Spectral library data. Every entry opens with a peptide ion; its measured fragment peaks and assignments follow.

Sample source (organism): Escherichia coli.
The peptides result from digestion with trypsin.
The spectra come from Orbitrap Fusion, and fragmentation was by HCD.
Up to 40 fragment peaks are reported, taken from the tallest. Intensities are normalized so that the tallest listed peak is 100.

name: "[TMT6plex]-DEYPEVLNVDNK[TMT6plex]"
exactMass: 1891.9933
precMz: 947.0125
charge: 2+
mz_values: [176.166, 181.245, 181.604, 181.611, 188.165, 227.102, 230.176, 272.171, 273.218, 326.170, 345.203, 376.281, 446.250, 473.296, 474.245, 490.324, 605.351, 609.313, 637.308, 704.419, 734.360, 818.461, 835.406, 863.402, 931.545, 934.476, 938.496, 962.469, 1030.617, 1075.554, 1093.502, 1189.595, 1239.677, 1256.708, 1288.666, 1403.690, 1419.774, 1518.724, 1717.847, 1734.872]
intensity_values: [13, 10, 7, 55, 9, 14, 100, 13, 10, 9, 48, 26, 45, 6, 92, 84, 23, 42, 63, 15, 7, 23, 14, 36, 19, 8, 11, 33, 8, 17, 9, 13, 7, 40, 8, 13, 9, 7, 8, 27]
ion: [null, null, null, null, null, "internal PE", null, null, null, "internal PEV", "b1", "y1", "a2", "y2-NH3", "b2", "y2", "y3", "a3", "b3", "y4", "b4", "y5", "a5", "b5", "y6", "a6", "p-NH3(2+)", "b6", "y7", "b7", null, "b8", "y9-NH3", "y9", "b9", "b10", "y10", null, null, null]
Chance of being right: 99%

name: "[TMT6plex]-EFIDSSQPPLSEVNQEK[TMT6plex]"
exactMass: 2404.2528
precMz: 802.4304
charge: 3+
mz_values: [181.607, 183.149, 195.112, 230.176, 298.176, 308.196, 359.218, 376.281, 377.218, 395.228, 427.218, 505.324, 506.260, 506.287, 524.271, 616.356, 619.370, 623.339, 633.382, 636.855, 676.377, 676.870, 685.382, 730.398, 734.397, 747.425, 821.429, 846.493, 880.466, 890.450, 908.461, 925.487, 975.535, 1008.524, 1018.508, 1036.518, 1062.566, 1175.650, 1272.704, 1369.755]
intensity_values: [12, 12, 8, 30, 8, 17, 19, 42, 9, 12, 8, 33, 11, 39, 18, 8, 29, 11, 26, 15, 10, 11, 100, 10, 66, 55, 29, 26, 10, 26, 34, 27, 16, 30, 33, 88, 35, 10, 23, 15]
ion: [null, null, "internal PP", null, "internal PLS", "internal PPL", "b1", "y1", null, "internal PPLS", "internal PLSE", "y2", null, "b2", "internal PPLSE", "y3-NH3", "b3", "internal PPLSEV", "y3", "y9(2+)", "y10-H2O(2+)", "y10-NH3(2+)", "y10(2+)", "y4-NH3", "b4", "y4", "b5", "y5", "a6", "b6-H2O", "b6", null, "y6", "a7", "b7-H2O", "b7", "y7", "y8", "y9", "y10"]
Chance of being right: 99%

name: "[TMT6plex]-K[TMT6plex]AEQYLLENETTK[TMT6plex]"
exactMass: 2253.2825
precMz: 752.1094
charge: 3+
mz_values: [176.166, 230.176, 376.282, 380.266, 394.263, 444.295, 458.293, 477.329, 525.827, 539.824, 578.377, 582.369, 587.440, 596.367, 652.908, 653.410, 689.409, 707.419, 717.429, 717.931, 746.435, 746.766, 774.451, 774.951, 787.520, 821.462, 839.473, 915.578, 932.494, 950.504, 1033.593, 1040.084, 1040.579, 1048.590, 1049.092, 1050.645, 1063.588, 1078.641, 1176.670, 1191.725]
intensity_values: [5, 29, 25, 7, 27, 22, 67, 26, 51, 100, 33, 22, 6, 80, 27, 32, 5, 17, 17, 26, 9, 23, 5, 11, 7, 27, 8, 13, 7, 22, 5, 7, 12, 7, 30, 6, 17, 14, 5, 8]
ion: [null, null, "y1", null, "b3(2+)", null, "b4(2+)", "y2", null, "b5(2+)", "y3", null, "b1", "b6(2+)", "b7(2+)", "b7(2+) isotope", "y4-H2O", "y4", "b8(2+)", "b8(2+) isotope", "p-NH3(3+)", "p-NH3(3+) isotope", "b9(2+)", null, "b3", "y5", null, "b4", "y6-H2O", "y6", null, null, null, null, null, "a5", "y7", "b5", "y8", "b6"]
Chance of being right: 99%

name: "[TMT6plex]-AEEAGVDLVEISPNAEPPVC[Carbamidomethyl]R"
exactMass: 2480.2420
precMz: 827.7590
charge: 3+
mz_values: [175.118, 181.605, 181.612, 201.123, 212.102, 215.102, 229.118, 230.176, 272.124, 283.139, 301.213, 312.155, 314.665, 335.149, 393.716, 412.182, 430.255, 451.229, 507.772, 531.270, 559.298, 568.290, 611.296, 628.322, 687.356, 757.364, 786.424, 819.404, 901.451, 942.444, 1014.535, 1039.496, 1113.603, 1126.528, 1162.561, 1239.613, 1240.617, 1242.646, 1368.655, 1369.658]
intensity_values: [9, 4, 9, 7, 11, 4, 10, 11, 6, 10, 4, 5, 6, 5, 17, 7, 7, 7, 7, 7, 10, 6, 14, 84, 29, 7, 14, 4, 100, 8, 38, 42, 12, 19, 4, 8, 8, 22, 6, 7]
ion: ["y1", null, null, "internal IS", "internal PN", "internal VD", "internal DL", null, "internal GVD", "internal PNA", null, null, "y5(2+)", "y2", null, "internal PNAE", null, null, null, "y4", "b3", null, "y5-NH3", "y5", "b5", "y6", "b6", null, "b7", "y8", "b8", "y9", "b9", "y10", null, "y11", "y11 isotope", "b10", "y12", "y12 isotope"]
Chance of being right: 99%

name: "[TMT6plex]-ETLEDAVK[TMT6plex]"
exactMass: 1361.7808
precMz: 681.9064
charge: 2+
mz_values: [159.139, 176.166, 188.166, 230.176, 317.208, 331.224, 359.219, 376.282, 432.272, 445.267, 447.319, 460.267, 475.350, 545.356, 546.387, 558.351, 573.350, 576.361, 659.891, 661.414, 672.901, 691.388, 702.393, 786.462, 787.464, 790.456, 804.472, 805.475, 817.419, 888.456, 903.540, 916.505, 987.526, 1004.586, 1005.541, 1133.635, 1186.660, 1187.648, 1203.681, 1204.671]
intensity_values: [3, 8, 5, 40, 4, 9, 17, 28, 3, 7, 5, 12, 7, 4, 31, 6, 8, 6, 4, 10, 13, 3, 10, 5, 8, 9, 3, 5, 37, 18, 6, 4, 14, 12, 3, 9, 9, 6, 3, 100]
ion: [null, null, null, null, null, "a1", "b1", "y1", "a2", null, null, "b2", "y2", "a3", "y3", null, "b3", null, null, "y4", "p-H2O(2+)", null, "b4", null, null, "y5", null, null, "b5", "b6", "y6", null, "b7", "y7", null, null, null, null, null, null]
Chance of being right: 99%

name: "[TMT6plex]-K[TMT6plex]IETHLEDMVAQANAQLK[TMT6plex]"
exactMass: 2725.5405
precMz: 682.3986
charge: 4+
mz_values: [181.611, 186.087, 200.103, 230.176, 248.187, 300.210, 329.245, 376.282, 437.271, 475.279, 475.614, 489.366, 509.962, 519.294, 520.343, 534.340, 542.985, 552.317, 575.996, 590.882, 600.398, 617.424, 642.360, 655.404, 688.461, 712.415, 712.916, 764.439, 778.437, 785.477, 802.504, 813.973, 827.971, 837.498, 856.514, 863.489, 873.540, 886.025, 927.519, 1035.652]
intensity_values: [5, 5, 8, 15, 4, 5, 6, 41, 6, 4, 100, 35, 6, 18, 5, 25, 5, 11, 5, 13, 8, 21, 4, 12, 12, 4, 98, 10, 52, 4, 12, 8, 27, 4, 4, 16, 6, 5, 6, 8]
ion: [null, "internal AN", "internal AQ", null, null, null, null, "y1", "y6(2+)", null, "b8(3+)", "y2", null, "b9(3+)", null, "b5(2+)", null, "b10(3+)", "b11(3+)", "b6(2+)", "y3-NH3", "y3", "b13(3+)", "b7(2+)", "y4", null, "b8(2+)", null, "b9(2+)", "y5-NH3", "y5", null, "b10(2+)", null, "y6-NH3", "b11(2+)", "y6", null, "b12(2+)", null]
Chance of being right: 99%